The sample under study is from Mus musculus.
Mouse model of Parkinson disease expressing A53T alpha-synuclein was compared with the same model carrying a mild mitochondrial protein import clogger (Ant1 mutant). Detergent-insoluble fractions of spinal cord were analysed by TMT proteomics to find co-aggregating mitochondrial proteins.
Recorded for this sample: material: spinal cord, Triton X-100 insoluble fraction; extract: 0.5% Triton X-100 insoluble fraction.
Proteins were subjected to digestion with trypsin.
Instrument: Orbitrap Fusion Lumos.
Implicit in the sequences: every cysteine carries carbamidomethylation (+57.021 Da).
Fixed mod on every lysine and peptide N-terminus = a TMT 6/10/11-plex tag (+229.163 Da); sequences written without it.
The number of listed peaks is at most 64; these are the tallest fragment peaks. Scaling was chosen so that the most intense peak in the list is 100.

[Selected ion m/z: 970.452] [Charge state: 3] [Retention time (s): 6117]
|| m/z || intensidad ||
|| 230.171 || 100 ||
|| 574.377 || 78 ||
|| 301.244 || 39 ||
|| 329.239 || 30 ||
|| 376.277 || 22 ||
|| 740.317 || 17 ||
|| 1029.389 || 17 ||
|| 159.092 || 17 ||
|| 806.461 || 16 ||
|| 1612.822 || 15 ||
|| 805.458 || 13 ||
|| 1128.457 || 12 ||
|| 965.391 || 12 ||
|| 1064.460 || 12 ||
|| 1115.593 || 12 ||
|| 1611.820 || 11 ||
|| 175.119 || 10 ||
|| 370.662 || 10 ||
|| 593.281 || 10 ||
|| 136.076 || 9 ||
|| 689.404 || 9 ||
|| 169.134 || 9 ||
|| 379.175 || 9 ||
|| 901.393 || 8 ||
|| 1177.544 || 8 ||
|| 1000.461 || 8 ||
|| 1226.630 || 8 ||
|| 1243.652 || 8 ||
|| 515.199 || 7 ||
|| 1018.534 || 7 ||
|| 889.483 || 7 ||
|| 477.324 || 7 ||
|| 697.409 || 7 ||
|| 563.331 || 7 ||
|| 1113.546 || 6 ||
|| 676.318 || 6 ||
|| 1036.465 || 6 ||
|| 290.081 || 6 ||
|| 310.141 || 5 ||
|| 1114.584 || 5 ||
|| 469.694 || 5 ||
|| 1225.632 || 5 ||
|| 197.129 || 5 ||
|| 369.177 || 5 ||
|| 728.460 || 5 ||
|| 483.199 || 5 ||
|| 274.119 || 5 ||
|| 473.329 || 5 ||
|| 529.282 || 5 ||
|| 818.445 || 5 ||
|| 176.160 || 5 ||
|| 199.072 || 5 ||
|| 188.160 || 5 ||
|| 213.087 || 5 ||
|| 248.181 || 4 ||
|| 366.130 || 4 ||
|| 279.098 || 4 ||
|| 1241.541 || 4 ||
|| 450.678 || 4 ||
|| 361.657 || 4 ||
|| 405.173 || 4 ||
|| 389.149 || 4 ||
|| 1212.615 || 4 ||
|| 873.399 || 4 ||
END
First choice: M(ox)SEM(ox)CEVLVYDSWEAEDPTK
Probability: 99%
Elemental formula: C119[13C]8H195N25[15N]2O44S3; Calculated monoisotopic mass: 2908.3222 Da; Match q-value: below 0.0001; Protein: NADH dehydrogenase [ubiquinone] 1 alpha subcomplex subunit 10, mitochondrial (Ndufa10, Q99LC3); Location: 249-268; Taxon: Mus musculus; Measured neutral mass: 2908.334 Da
Ions assigned:
136.076  immonium Y
159.092  immonium W
230.171  cleaved tag
366.130  YDS internal
376.277  y1
389.149  CEV internal
477.324  y2
529.282  b3-CH4SO
574.377  y3
593.281  b3
676.318  b4-CH4SO
689.404  y4
740.317  b4
818.445  y5
889.483  y6
965.391  b6-CH4SO
1018.534  y7
1029.389  b6
1064.460  b7-CH4SO
1128.457  b7
1177.544  b8-CH4SO
1241.541  b8
Probable co-eluting peptide: VPVGDQPPDIEFQIR (2+), giving y1 175.119, y4 563.331, b5 697.409, y6 805.458, y9 1114.584